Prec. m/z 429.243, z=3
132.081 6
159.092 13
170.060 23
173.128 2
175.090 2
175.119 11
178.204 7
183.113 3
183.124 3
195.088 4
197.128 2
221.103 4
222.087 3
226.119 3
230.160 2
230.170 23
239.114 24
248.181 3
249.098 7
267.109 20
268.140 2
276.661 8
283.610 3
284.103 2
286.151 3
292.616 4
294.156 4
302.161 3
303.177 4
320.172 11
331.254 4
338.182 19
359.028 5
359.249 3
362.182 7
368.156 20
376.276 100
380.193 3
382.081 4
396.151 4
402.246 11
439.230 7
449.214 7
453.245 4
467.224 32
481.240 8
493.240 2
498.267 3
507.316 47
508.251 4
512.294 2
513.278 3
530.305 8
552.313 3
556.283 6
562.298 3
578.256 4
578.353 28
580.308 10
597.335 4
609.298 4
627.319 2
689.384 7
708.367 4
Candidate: VTHELQAMK(tmt), high, 99%
Modifications: a TMT 6/10/11-plex tag on K9
Theoretical neutral mass: 1284.7063 Da
Matched intensity: 68%
Cleavages seen: 6 of 8
From protein: 26S proteasome regulatory subunit 6A (Psmc3, O88685)
Species: Mus musculus
Measured neutral mass: 1284.707 Da
Stretches of unproven order: V1-H3
Labelled peaks:
a2 173.128
b2-H2O 183.113
int. TH-H2O 221.103
cleaved tag 230.170
int. TH 239.114
int. HE-H2O 249.098
int. HE 267.109
b3-H2O 320.172
b3 338.182
y1-NH3 359.249
int. HEL-H2O 362.182
int. THE 368.156
y1 376.276
int. HEL 380.193
a4 439.230
b4-H2O 449.214
b4 467.224
int. THEL 481.240
y2 507.316
int. HELQ 508.251
a5 552.313
b5-H2O 562.298
y3 578.353
b5 580.308
y4-NH3 689.384
b6 708.367

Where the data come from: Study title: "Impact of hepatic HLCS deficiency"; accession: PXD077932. Origin (species): Mus musculus. Experimental condition: run type: fraction series; material: liver; genotype: Hlcs floxed; time: 24 h fasted; tmt mix: eGFP-injected control and iCre-injected Hlcs liver knockout; fraction: 17. The protein sample was treated with trypsin for digestion. Peptides were fragmented with HCD and the spectra were recorded on Orbitrap Fusion Lumos.